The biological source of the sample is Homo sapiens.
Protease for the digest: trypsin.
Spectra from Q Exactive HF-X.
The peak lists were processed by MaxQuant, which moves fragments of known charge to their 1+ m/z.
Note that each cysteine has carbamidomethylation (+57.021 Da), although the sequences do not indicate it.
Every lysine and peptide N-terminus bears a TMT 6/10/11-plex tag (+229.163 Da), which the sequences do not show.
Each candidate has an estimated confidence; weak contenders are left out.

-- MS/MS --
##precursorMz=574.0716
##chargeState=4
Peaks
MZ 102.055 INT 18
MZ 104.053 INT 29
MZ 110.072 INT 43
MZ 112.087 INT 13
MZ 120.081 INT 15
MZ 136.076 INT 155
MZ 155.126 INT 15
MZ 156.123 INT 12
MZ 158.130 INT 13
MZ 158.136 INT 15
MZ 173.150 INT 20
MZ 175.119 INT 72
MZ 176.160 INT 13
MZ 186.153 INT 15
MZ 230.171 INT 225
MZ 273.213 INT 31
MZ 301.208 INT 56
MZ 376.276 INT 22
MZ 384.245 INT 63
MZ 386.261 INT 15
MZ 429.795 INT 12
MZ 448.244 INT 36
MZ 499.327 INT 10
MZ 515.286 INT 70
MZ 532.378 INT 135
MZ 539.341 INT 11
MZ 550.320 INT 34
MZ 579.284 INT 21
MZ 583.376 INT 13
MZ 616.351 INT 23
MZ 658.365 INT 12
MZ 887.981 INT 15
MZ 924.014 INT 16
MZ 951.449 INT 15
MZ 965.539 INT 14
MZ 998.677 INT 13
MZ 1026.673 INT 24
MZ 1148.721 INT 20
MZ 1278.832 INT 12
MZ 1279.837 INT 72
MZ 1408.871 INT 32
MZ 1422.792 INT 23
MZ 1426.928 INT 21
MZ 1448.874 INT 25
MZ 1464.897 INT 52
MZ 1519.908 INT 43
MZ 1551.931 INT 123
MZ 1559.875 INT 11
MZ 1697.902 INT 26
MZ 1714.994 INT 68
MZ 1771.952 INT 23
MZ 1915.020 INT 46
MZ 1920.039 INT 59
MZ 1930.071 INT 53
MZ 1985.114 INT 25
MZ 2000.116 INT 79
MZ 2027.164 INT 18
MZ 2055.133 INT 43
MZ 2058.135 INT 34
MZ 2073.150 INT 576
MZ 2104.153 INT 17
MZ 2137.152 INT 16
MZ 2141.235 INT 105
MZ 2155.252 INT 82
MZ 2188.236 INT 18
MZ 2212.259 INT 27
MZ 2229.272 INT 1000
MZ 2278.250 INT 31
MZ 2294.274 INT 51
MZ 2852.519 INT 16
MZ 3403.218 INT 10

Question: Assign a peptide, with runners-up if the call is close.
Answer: AM[Oxidation]MYSGELKFEKR (probable); else SMMYSGELKFEKR (outside chance)
Another sequence also explains some of the peaks.

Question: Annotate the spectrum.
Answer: 230.171 = whole tag | 136.076 = imm. Y | 532.378 = y2 | 1551.931 = y9 | 175.119 = y1 | 515.286 = b3-CH4SO | 1714.994 = y10 | 384.245 = b2-CH4SO | 301.208 = b1 | 1464.897 = y8 | 448.244 = b2 | 273.213 = a1 | 104.053 = imm. M | 1697.902 = b11-CH4SO | 579.284 = b3 | 1148.721 = y5-NH3 | 102.055 = imm. E | 120.081 = imm. F | 951.449 = b7-CH4SO | 112.087 = imm. R-NH3 | 583.376 = y5^2 | 1278.832 = y6